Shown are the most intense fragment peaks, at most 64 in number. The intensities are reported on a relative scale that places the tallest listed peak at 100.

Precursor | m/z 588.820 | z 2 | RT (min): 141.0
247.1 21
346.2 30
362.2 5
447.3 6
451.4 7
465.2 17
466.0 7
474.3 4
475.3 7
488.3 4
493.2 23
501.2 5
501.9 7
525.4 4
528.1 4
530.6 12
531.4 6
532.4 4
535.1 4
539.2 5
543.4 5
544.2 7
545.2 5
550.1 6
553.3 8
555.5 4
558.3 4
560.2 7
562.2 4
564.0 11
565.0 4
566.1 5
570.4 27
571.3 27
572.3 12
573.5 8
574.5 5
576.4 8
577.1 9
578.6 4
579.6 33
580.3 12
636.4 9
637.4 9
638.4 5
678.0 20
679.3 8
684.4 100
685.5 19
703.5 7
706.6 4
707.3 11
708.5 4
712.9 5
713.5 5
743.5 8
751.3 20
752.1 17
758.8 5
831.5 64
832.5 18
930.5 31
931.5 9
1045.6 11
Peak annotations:
  488.3 y4
  684.4 y6 +PV
  831.5 y7 +F
  930.5 y8 +V
  1045.6 y9 +D
  247.1 b2 +MD
  346.2 b3 +V
  493.2 b4 +F
  570.4 y5-NH3
  475.3 b4-H2O
  465.2 a4
  579.6 prec-H2O++
  685.5 y6 isotope
  832.5 y7 isotope
  931.5 y8 isotope
Best candidate: MDVFPVDLLK, probability 99%
Mods: none
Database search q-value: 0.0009
Precursor neutral mass: 1175.625 Da

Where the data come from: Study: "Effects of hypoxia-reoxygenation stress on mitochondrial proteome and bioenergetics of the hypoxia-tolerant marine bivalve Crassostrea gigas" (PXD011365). The sample derives from Magallana gigas. Recorded for this sample: material: gill mitochondria; extract: phosphoprotein-enriched mitochondrial proteins. Digested with trypsin. MS/MS fragmentation: CID. Fragment m/z values are accurate only to about 0.5.